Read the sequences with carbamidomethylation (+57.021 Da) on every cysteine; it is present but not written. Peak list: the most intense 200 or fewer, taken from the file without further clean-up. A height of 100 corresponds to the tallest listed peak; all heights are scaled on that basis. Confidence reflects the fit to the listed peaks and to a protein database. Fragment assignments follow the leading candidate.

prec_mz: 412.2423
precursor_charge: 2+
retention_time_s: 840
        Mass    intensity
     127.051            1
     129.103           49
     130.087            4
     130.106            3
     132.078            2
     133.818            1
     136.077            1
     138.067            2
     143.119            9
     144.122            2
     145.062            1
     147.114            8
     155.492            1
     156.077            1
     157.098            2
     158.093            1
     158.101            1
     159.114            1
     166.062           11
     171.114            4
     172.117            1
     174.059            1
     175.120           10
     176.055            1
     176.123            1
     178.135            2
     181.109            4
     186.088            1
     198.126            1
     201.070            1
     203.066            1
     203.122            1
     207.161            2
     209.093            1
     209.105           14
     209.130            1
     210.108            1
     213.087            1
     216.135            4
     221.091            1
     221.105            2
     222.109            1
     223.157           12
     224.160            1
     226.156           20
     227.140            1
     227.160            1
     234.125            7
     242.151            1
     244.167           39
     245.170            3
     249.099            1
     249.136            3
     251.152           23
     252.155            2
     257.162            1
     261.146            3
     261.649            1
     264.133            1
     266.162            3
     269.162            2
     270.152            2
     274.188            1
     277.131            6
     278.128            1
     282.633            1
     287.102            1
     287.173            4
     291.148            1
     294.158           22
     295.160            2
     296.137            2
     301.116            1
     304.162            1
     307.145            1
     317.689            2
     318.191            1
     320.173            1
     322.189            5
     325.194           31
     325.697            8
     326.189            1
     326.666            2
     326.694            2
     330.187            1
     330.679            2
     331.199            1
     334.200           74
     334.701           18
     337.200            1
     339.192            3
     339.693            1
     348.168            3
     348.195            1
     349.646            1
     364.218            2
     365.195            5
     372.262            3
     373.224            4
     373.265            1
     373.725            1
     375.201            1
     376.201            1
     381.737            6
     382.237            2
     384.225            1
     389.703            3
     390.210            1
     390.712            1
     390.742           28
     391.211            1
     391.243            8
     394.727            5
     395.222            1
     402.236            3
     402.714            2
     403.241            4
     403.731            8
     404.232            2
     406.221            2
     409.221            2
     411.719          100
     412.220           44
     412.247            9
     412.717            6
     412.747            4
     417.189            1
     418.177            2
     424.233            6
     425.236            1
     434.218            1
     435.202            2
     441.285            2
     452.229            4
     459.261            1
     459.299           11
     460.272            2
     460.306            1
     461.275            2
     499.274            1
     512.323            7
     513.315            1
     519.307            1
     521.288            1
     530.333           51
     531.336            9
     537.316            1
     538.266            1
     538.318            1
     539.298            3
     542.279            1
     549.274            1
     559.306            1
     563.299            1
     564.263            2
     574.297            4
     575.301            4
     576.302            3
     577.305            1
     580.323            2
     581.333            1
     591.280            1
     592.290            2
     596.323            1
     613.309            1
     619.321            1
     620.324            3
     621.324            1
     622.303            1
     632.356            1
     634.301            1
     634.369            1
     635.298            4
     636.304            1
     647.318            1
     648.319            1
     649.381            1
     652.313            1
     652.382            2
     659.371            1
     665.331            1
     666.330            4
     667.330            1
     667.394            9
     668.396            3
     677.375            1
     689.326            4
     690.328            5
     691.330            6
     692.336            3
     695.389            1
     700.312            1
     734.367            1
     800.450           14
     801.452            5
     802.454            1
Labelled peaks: y1 +K 147.114, y2 +P 244.167, y3 +K 372.262, y4 +S 459.299, y5 +A 530.333, y6 +H 667.394, y6(2+) 334.200, b1 +(carb)-L 157.098, b2 +H 294.158, b3 +A 365.195, b4 +S 452.229, b5 +K 580.323, b6 +P 677.375, b6(2+) 339.192, y1-17 130.087, y2-18 226.156, y2-17 227.140, y4-18 441.285, y5-18 512.323, y6-18 649.381, y6-18(2+) 325.194, b4-18 434.218, b5-17 563.299, b6-18 659.371, b6-18(2+) 330.187, b6-17(2+) 330.679, a1 129.103, a2 266.162, a3 337.200, a4 424.233, precursor-18(2+) 403.241, precursor-17(2+) 403.731, precursor(2+) 412.247, internal-HA-28 181.109, internal-SK-18 198.126, internal-HA 209.105, internal-SK 216.135, internal-ASK-18 269.162, internal-HAS-18 278.128, internal-ASK 287.173, internal-HAS 296.137, internal-ASKP 384.225, a1 iso1 130.106, internal-HA iso1 210.108, y2-18 iso1 227.160, y2 iso1 245.170, b2 iso1 295.160, y6-18(2+) iso1 325.697, y6(2+) iso1 334.701, b6(2+) iso1 339.693, y3 iso1 373.265, precursor-17(2+) iso1 404.232, precursor(2+) iso1 412.747, a4 iso1 425.236, y4 iso1 460.306, y5 iso1 531.336, y6 iso1 668.396
Ranking:
1) (carb)-LHASKPK: 85%
PTMs: carbamylation on the N-terminus
Calculated monoisotopic mass: 822.4712 Da
Backbone bonds with an ion: 6 of 6
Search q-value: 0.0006

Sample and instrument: Digestion: trypsin. Instrument: Orbitrap Exploris 480 (fragmentation by HCD).